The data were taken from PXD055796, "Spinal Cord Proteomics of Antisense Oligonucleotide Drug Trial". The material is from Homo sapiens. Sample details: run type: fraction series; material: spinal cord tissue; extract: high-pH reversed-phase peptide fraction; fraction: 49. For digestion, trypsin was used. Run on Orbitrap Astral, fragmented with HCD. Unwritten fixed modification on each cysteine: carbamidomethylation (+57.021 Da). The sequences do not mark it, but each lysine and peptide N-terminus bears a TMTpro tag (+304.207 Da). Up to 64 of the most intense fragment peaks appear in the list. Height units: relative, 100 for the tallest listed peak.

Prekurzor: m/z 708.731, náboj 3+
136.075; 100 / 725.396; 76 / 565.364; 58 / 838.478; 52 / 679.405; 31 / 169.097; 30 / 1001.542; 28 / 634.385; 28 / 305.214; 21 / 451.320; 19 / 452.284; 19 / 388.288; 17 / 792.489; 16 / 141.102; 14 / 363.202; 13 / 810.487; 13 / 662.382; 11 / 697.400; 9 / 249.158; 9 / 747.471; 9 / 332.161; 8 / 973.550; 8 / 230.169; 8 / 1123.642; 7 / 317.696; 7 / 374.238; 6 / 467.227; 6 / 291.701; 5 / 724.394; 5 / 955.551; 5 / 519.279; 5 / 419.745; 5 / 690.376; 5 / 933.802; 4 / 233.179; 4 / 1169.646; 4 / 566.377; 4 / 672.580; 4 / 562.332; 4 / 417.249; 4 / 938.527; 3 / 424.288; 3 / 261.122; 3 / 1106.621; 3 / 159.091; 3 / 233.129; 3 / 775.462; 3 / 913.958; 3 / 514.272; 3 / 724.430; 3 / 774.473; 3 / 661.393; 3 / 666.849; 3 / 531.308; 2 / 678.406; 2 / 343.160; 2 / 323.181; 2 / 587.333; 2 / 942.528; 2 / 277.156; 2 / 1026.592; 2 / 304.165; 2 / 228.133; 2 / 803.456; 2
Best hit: FICIYPAYLNNK, probability 0.99
Modifications: only the fixed ones | Formula: C88[13C]14H156N18[15N]4O24S | Calculated monoisotopic mass: 2123.1735 Da | Explained intensity: 77% | Bond coverage: 10 of 11 | From protein: Signal recognition particle 19 kDa protein (SRP19, P09132) | Location: 15-26 | Protein's organism: Homo sapiens | Precursor neutral mass: 2123.171 Da | Order not shown by the fragments: none
What each peak is:
  451.320 y1
  679.405 y3
  792.489 y4
  955.551 y5
  1026.592 y6
  1123.642 y7
  562.332 y7^2
  452.284 b1
  565.364 b2
  725.396 b3
  838.478 b4
  1001.542 b5
  1169.646 b7
  661.393 y3-H2O
  662.382 y3-NH3
  774.473 y4-H2O
  775.462 y4-NH3
  938.527 y5-NH3
  1106.621 y7-NH3
  424.288 a1
  697.400 a3
  810.487 a4
  973.550 a5
  141.102 internal PA-CO
  169.097 internal PA
  228.133 internal LN
  233.129 internal YP-CO
  249.158 internal IY-CO
  261.122 internal YP
  277.156 internal IY
  332.161 internal YPA
  136.075 imm. Y
  305.214 tag ion